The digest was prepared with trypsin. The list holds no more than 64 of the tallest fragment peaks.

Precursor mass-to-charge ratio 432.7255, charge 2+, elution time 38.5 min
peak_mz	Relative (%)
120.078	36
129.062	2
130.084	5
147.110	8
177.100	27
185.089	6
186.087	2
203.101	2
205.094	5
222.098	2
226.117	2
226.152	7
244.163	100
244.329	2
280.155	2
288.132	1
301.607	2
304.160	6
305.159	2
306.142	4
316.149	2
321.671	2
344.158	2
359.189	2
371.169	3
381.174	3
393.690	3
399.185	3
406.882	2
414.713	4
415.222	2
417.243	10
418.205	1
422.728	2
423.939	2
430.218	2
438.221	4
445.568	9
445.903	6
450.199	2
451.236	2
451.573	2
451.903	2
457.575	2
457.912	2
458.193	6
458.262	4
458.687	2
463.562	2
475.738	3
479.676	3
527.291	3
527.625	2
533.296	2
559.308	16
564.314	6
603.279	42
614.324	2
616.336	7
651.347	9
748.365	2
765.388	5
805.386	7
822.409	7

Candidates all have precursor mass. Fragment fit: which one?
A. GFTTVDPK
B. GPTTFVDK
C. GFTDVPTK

GFTTVDPK, labeled A. The b and y ions that match come to 7 for A, 0 for B and 4 for C.

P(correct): 99%
Fragment matches: 120.078 [Imm-F], 130.084 [y1-NH3+], 147.110 [y1+], 177.100 [a2+], 185.089 [int TT-H2O], 203.101 [int TT], 205.094 [b2+], 226.152 [y2-H2O+], 244.163 [y2+], 280.155 [y5++], 288.132 [b3-H2O+], 306.142 [b3+], 316.149 [int TVD], 321.671 [y6-H2O++], 359.189 [y3+], 458.262 [y4+], 559.308 [y5+]